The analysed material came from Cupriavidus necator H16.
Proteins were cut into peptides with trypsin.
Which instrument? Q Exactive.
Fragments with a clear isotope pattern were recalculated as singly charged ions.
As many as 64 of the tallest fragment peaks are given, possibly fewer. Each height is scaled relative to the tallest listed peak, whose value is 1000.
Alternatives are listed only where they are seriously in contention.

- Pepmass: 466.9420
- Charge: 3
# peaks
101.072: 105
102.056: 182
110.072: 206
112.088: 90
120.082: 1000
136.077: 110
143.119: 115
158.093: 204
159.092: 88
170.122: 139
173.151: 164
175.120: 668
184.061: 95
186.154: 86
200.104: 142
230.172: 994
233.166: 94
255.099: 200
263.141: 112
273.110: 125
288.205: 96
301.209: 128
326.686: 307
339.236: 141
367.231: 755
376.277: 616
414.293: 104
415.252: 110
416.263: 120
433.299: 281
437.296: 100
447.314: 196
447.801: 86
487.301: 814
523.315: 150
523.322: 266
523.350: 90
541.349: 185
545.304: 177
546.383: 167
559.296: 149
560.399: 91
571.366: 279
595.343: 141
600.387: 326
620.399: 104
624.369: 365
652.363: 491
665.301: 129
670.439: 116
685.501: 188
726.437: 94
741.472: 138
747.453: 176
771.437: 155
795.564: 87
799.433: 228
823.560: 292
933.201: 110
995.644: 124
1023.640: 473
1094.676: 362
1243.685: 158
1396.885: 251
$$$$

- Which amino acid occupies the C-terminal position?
  R, that is, arginine.

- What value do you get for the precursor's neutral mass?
  In daltons, 1397.804, from (m/z − 1.00728) × 3.

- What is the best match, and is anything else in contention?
  [TMT6plex]-HVGEFIAQLR
Match probability: 99%

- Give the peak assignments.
  120.082 F immonium | 230.172 cleaved tag | 487.301 y(4) | 367.231 b(1) | 175.120 y(1) | 652.363 b(4) | 624.369 a(4) | 600.387 y(5) | 326.686 b(4)++ | 523.322 b(3) | 799.433 b(5) | 110.072 H immonium | 158.093 y(1)-NH3 | 102.056 E immonium | 747.453 y(6) | 771.437 a(5) | 339.236 a(1) | 416.263 y(3) | 101.072 Q immonium | 288.205 y(2) | 112.088 R-NH3 immonium

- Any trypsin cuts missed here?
  It has none.

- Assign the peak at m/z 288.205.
  m/z 288.205: y(2), the last 2 residues (LR), charge 1+.

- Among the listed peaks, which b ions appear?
  b1, b3, b4 and b5.

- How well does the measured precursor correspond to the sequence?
  Theoretical m/z = 466.9400, thus error = +4.2 ppm.